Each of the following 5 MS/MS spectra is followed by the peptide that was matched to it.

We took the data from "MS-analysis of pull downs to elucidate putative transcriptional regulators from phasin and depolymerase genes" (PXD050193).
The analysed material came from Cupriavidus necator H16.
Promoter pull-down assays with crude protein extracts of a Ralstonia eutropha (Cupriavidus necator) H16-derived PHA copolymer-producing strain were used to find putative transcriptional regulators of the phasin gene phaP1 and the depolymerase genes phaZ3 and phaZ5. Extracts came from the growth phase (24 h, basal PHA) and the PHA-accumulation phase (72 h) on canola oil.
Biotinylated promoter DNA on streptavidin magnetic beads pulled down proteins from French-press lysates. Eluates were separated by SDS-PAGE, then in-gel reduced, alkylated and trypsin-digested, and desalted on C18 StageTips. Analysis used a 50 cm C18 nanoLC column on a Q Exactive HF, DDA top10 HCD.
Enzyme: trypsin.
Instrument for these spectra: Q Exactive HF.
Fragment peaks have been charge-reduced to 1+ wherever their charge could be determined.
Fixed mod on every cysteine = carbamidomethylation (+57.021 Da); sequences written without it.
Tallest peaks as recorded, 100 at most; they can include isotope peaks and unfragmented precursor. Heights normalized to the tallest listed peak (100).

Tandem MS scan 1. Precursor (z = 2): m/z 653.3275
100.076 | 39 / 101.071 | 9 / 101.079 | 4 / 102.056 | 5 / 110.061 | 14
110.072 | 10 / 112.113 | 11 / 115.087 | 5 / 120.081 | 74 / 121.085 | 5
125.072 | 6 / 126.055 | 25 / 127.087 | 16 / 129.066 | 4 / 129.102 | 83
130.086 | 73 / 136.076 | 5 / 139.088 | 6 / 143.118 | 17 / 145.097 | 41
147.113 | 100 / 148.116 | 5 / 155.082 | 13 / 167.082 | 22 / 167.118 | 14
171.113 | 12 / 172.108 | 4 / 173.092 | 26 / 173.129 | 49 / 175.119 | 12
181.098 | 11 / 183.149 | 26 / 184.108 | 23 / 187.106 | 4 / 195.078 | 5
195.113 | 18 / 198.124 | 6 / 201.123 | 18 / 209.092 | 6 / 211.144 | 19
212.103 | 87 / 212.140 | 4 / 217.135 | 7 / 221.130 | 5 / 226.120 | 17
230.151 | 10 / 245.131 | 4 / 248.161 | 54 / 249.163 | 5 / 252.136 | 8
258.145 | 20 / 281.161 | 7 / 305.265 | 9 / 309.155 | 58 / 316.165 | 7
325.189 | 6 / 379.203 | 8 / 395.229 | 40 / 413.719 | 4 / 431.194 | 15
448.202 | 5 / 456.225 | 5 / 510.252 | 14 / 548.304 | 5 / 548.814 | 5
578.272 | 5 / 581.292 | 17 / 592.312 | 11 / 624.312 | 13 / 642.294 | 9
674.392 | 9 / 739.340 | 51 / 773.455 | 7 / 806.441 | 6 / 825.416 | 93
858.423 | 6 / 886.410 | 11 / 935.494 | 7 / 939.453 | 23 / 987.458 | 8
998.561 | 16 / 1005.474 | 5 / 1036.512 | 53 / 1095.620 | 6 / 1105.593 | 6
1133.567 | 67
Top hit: ATPPNPFADFTK (prob. 99%)
What each peak is: 120.081 = immonium F, 121.085 = immonium F iso1, 129.102 = y1-H2O, 130.086 = y1-NH3, 145.097 = a2, 147.113 = y1, 148.116 = y1 iso1, 155.082 = b2-H2O, 167.118 = internal PP-CO, 173.092 = b2, 184.108 = internal PN-CO, 195.113 = internal PP, 212.103 = internal PN, 230.151 = y2-H2O, 248.161 = y2, 249.163 = y2 iso1, 252.136 = b3-H2O, 309.155 = internal PPN, 316.165 = internal PFA, 395.229 = y3, 431.194 = internal PFAD, 456.225 = internal PNPF, 510.252 = y4, 581.292 = y5, 624.312 = internal PPNPFA, 825.416 = y7, 939.453 = y8, 1036.512 = y9, 1133.567 = y10

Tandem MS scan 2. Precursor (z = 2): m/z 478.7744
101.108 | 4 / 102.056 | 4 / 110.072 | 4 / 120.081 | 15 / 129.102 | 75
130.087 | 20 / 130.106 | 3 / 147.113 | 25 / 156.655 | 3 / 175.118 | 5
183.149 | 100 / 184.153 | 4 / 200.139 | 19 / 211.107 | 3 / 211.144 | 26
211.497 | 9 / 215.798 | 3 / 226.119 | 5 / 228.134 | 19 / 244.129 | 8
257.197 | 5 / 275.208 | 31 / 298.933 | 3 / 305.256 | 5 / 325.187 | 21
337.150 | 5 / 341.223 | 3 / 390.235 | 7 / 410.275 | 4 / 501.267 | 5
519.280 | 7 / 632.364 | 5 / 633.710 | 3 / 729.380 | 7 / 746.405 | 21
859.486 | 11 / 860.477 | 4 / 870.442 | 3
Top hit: PLNIEDKK (prob. 99%)
What each peak is: 101.108 = immonium K, 102.056 = immonium E, 129.102 = y1-H2O, 130.087 = y1-NH3, 130.106 = y1-H2O iso1, 147.113 = y1, 183.149 = a2, 184.153 = a2 iso1, 200.139 = internal LN-CO, 211.144 = b2, 228.134 = internal LN, 244.129 = internal DK, 257.197 = y2-H2O, 275.208 = y2, 325.187 = b3, 390.235 = y3, 501.267 = y4-H2O, 519.280 = y4, 632.364 = y5, 729.380 = y6-NH3, 746.405 = y6, 859.486 = y7

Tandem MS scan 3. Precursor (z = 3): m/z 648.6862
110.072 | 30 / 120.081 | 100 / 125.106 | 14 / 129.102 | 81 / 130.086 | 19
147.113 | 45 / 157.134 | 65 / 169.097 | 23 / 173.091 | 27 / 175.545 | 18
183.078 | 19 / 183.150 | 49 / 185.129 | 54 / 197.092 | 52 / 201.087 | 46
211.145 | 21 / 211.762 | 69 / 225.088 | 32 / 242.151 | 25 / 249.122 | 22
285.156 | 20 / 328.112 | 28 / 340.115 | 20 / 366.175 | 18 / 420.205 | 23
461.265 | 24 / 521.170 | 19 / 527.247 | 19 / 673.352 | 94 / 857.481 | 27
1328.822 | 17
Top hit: EALQTFINGLAIPDDAKK (prob. 90%)
What each peak is: 120.081 = immonium F, 129.102 = y1-H2O, 130.086 = y1-NH3, 147.113 = y1, 173.091 = a2, 183.078 = b2-H2O, 201.087 = b2, 242.151 = internal GLA, 285.156 = internal ING, 328.112 = internal PDD, 461.265 = y4, 527.247 = internal PDDAK, 673.352 = y6, 857.481 = y8

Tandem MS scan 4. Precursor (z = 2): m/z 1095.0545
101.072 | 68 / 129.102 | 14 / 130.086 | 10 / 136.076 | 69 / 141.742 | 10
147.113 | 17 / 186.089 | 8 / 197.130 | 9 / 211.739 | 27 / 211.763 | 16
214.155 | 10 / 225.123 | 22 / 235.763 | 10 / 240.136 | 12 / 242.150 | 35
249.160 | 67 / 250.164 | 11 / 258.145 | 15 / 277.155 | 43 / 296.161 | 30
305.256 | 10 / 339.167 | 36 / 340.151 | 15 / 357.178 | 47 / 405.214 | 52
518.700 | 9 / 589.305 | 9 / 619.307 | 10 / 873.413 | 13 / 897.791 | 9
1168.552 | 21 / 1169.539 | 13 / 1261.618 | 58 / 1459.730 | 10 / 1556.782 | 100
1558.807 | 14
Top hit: YIQLDPPTPPEYSLADIEK (prob. 90%)
What each peak is: 101.072 = immonium Q, 129.102 = y1-H2O, 130.086 = y1-NH3, 136.076 = immonium Y, 147.113 = y1, 214.155 = internal IQ-CO, 242.150 = internal IQ, 249.160 = a2, 250.164 = a2 iso1, 258.145 = y2-H2O, 277.155 = b2, 296.161 = internal PPT, 357.178 = internal QLD, 405.214 = b3, 619.307 = internal PPTPPE, 1459.730 = y13, 1556.782 = y14

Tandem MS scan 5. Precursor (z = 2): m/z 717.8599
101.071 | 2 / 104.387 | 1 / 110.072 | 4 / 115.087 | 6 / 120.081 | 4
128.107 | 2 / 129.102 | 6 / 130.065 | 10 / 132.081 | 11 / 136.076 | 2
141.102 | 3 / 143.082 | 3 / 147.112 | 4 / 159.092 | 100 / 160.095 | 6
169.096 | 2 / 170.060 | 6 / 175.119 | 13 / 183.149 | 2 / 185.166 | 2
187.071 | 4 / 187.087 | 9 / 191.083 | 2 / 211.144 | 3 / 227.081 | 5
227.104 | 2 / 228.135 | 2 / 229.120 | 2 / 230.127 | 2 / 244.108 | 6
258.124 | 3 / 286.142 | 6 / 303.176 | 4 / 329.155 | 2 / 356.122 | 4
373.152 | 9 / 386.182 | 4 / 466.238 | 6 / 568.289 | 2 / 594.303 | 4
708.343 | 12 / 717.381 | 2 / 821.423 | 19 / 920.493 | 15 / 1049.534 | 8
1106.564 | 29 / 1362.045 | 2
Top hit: AAWGEVINQYQR (prob. 99%)
What each peak is: 101.071 = immonium Q, 115.087 = a2, 136.076 = immonium Y, 143.082 = b2, 159.092 = immonium W, 160.095 = immonium W iso1, 175.119 = y1, 187.071 = internal GE, 228.135 = internal IN, 229.120 = internal EV, 230.127 = internal AW-CO, 244.108 = internal WG, 258.124 = internal AW, 303.176 = y2, 329.155 = b3, 373.152 = internal WGE, 386.182 = b4, 466.238 = y3, 594.303 = y4, 708.343 = y5, 821.423 = y6, 920.493 = y7, 1049.534 = y8, 1106.564 = y9